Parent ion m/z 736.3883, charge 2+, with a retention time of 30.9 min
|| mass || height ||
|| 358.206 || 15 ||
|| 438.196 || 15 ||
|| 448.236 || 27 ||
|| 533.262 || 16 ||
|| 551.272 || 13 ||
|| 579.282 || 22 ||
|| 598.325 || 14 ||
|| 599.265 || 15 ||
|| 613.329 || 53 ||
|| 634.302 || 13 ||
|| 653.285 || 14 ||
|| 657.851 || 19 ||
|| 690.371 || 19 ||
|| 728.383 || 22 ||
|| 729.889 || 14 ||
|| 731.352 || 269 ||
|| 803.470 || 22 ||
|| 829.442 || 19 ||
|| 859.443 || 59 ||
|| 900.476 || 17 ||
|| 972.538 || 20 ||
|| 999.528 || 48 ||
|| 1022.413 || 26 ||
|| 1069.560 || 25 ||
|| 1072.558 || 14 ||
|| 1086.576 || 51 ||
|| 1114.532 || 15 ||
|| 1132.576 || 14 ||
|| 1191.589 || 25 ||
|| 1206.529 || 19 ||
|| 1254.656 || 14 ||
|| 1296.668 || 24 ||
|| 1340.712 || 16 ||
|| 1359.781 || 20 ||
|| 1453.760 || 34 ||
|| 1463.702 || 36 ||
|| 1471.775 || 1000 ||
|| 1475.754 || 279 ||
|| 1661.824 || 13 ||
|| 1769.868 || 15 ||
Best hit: ASNLNLKPGEC(cam)LR
ID confidence: 0.99
Modifications: carbamidomethylation on C11
Theoretical neutral mass: 1470.7613 Da
Matched intensity: 65%
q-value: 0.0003
Protein match: Galectin-1 (LGALS1, P09382)
Location: 7-19
Observed mass: 1470.762 Da
Cleavage: one end was not made by the enzyme
Order not fixed by the main ion series: A1-L4, G9-E10, C11-R13
Ions assigned: 448.236 [y3 +C(cam)LR] | 634.302 [y5 +GE] | 731.352 [y6 +P] | 859.443 [y7 +K] | 972.538 [y8 +L] | 1086.576 [y9 +N] | 613.329 [b6] | 1069.560 [y9-NH3] | 1296.668 [y11-NH3] | 1471.775 [precursor]

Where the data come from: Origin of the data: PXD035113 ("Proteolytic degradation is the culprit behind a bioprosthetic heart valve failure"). Sample species: Homo sapiens. Protease: trypsin. Analysis was carried out on maXis.